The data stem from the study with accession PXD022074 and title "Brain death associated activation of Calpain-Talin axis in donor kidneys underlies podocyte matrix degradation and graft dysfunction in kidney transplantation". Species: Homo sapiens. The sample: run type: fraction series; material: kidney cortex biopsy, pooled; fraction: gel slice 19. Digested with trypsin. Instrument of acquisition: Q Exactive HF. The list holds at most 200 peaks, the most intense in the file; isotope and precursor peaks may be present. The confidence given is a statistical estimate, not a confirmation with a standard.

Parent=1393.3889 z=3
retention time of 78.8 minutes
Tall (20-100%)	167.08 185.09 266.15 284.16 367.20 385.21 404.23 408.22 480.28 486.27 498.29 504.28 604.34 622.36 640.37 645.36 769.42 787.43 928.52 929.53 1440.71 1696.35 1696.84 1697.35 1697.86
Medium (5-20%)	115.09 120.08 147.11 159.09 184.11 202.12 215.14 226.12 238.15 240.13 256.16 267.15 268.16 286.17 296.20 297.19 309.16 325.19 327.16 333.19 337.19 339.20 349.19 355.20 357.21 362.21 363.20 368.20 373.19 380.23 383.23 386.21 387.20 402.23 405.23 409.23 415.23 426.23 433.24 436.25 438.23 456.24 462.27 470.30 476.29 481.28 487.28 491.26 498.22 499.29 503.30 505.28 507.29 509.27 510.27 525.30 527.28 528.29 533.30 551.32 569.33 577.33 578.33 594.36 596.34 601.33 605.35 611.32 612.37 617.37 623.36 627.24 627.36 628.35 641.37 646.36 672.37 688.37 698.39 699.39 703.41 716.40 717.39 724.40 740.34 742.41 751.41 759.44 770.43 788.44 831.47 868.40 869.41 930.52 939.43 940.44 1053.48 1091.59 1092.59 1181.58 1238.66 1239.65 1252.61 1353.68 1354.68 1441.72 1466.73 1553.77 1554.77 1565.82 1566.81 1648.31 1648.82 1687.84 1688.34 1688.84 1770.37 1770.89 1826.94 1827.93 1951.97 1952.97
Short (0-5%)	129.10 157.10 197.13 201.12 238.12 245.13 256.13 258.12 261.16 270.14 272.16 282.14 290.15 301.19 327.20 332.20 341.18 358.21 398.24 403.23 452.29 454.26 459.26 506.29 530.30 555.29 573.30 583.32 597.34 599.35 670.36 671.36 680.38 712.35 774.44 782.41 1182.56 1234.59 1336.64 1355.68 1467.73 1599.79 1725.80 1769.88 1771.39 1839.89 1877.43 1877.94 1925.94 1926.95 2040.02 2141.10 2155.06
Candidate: AAPSVTLFPPSSEELQANKATLVC[Carbamidomethyl]LISDFYPGAVTVAWK
Estimated probability: 99%
Other candidates: n/a
Modifications: carbamidomethylation on C24; Monoisotopic mass: 4177.1446 Da; Error: +0.1 ppm; Explained intensity: 51%; Measured neutral mass: 4177.145 Da; Order not fixed by the main ion series: A1-P3, P9-N18, K19-I26
Assigned peaks:
115.09: a2
120.08: imm(F)
129.10: y1-H2O
147.11: y1
159.09: imm(W)
226.12: int(PGA)
240.13: b3
266.15: int(PSV-H2O)
267.15: int(PSV-H2O) isotope
268.16: int(ATL-H2O)
272.16: int(AVT)
282.14: int(PPS)
284.16: int(PSV)
286.17: int(ATL)
301.19: int(KAT)
309.16: b4-H2O
325.19: int(PGAV)
327.16: b4
333.19: y2
355.20: int(APSV)
358.21: int(LFP)
362.21: int(TLF)
385.21: int(PSVT)
386.21: int(PSVT) isotope
387.20: y3-NH3
398.24: a5
404.23: y3
405.23: y3 isotope
408.22: b5-H2O
409.23: b5-H2O isotope
426.23: b5
459.26: int(TLFP)
486.27: y4-NH3
498.22: int(PPSSE)
498.29: int(PSVTL)
499.29: a6
503.30: y4
509.27: b6-H2O
510.27: b6-H2O isotope
525.30: int(PGAVTV)
527.28: b6
528.29: b6 isotope
604.34: y5
605.35: y5 isotope
611.32: y11-NH3++
612.37: a7
622.36: b7-H2O
623.36: b7-H2O isotope
640.37: b7
641.37: b7 isotope
645.36: int(PSVTLF)
646.36: int(PSVTLF) isotope
703.41: y6
712.35: y13-NH3++
759.44: a8
769.42: b8-H2O
770.43: b8-H2O isotope
774.44: y7
787.43: b8
788.44: b8 isotope
831.47: y8
928.52: y9
929.53: y9 isotope
930.52: y9 2nd isotope
1091.59: y10
1092.59: y10 isotope
1238.66: y11
1239.65: y11 isotope
1353.68: y12
1354.68: y12 isotope
1355.68: y12 2nd isotope
1440.71: y13
1441.72: y13 isotope
1687.84: y31-NH3++
1688.34: y31-NH3++ isotope
1688.84: y31-NH3++ 2nd isotope
1696.35: y31++
1839.89: b18